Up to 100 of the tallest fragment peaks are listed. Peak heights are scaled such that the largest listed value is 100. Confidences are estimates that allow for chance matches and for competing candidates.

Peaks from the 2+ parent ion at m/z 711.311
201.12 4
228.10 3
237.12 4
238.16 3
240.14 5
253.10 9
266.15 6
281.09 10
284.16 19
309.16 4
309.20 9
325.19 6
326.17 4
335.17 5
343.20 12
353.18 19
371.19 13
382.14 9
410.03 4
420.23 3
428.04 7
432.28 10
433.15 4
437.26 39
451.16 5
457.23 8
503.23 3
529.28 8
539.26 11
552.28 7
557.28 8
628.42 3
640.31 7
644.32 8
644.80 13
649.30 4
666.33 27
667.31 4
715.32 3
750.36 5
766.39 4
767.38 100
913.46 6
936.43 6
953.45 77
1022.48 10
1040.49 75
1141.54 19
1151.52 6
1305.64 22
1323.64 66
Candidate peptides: {"S[+79.9663]LTSWTNDQGAR[+6.0201]": "almost certain, 99%"}
Modifications: phosphorylation on S1 and a heavy SILAC label on R12
Molecular formula: C49[13C]6H87N18O24P
Monoisotopic mass: 1420.6080 Da
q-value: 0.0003
Observed mass: 1420.607 Da
Matched peaks:
253.10  a2+
281.09  b2+
284.16  b3-H3PO4+
309.20  y3+
371.19  b4-H3PO4+
382.14  b3+
420.23  y4-NH3+
437.26  y4+
451.16  b4-H2O+
552.28  y5+
557.28  b5-H3PO4+
649.30  y6-NH3+
666.33  y6+
750.36  y7-NH3+
767.38  y7+
936.43  y8-NH3+
953.45  y8+
1022.48  y9-H2O+
1040.49  y9+
1141.54  y10+

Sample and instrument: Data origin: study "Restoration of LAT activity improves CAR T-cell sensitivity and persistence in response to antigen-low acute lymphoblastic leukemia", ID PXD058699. Organism(s): Homo sapiens. Enzyme used for proteolysis: trypsin. Source instrument: Q Exactive HF-X. Fragment m/z values are singly charged equivalents where a charge could be assigned, and as recorded otherwise.